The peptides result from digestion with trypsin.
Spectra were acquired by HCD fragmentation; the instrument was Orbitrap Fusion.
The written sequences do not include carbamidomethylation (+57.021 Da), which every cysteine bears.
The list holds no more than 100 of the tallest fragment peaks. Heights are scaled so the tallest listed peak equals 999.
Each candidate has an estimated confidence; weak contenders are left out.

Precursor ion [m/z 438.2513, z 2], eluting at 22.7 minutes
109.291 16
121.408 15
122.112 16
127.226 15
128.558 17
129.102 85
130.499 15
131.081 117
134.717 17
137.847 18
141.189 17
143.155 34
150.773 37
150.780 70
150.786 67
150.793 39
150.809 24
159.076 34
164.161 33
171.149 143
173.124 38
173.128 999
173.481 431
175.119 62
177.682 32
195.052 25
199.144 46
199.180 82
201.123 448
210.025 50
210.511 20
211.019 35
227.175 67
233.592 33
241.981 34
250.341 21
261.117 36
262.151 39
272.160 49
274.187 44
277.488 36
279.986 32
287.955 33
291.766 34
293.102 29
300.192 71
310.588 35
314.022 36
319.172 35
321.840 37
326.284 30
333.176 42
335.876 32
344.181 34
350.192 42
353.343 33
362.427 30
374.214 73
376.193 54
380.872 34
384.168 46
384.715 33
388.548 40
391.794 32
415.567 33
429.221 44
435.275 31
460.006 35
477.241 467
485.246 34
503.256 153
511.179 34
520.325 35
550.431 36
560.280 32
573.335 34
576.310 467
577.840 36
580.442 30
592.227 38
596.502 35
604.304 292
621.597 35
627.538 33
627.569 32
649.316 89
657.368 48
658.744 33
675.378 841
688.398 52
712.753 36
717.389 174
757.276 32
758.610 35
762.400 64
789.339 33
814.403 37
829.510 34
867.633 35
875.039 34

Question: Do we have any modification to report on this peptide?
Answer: No modification to report.

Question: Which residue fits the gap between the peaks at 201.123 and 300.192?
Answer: Taking the difference yields 99.069, in agreement with valine (V), residue mass 99.068.

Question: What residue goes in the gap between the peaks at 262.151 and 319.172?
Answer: Difference 57.021, in line with glycine (G) (residue mass 57.021).

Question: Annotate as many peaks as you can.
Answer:
175.119 → y1
262.151 → y2
319.172 → y3
376.193 → y4
477.241 → y5
576.310 → y6
675.378 → y7
201.123 → b2
300.192 → b3
657.368 → y7-H2O
173.128 → a2
131.081 → internal TG-CO
159.076 → internal TG
171.149 → internal VV-CO
199.144 → internal VV

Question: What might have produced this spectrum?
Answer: TVVVTGGSR (0.99)

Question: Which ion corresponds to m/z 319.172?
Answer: The ion y3 gives the peak at m/z 319.172; it corresponds to the last 3 residues (GSR), charge 1+.

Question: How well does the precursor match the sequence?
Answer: Theory gives m/z 438.2509; the error is then +0.9 ppm.